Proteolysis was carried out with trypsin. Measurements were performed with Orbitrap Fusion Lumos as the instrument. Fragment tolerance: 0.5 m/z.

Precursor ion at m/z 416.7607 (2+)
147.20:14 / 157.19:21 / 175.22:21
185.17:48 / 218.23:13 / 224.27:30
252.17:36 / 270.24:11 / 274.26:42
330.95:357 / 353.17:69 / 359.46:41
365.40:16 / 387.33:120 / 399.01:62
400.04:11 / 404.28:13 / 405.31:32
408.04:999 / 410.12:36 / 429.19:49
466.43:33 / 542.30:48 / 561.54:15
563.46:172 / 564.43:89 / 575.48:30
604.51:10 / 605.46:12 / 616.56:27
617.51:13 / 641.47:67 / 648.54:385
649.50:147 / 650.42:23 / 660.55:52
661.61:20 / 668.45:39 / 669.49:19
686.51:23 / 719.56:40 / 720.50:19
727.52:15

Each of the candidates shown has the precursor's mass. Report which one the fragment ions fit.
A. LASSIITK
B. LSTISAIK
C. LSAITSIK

LASSIITK (A).

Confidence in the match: 98%
Labelled peaks:
y(6): 648.54
y(7): 719.56
b(2): 185.17
b(4): 359.46
b(7): 686.51
b(7)-18: 668.45
a(2): 157.19
precursor-18^2: 408.04
y(6) 13C: 649.50
b(7)-18 13C: 669.49
y(7) 13C: 720.50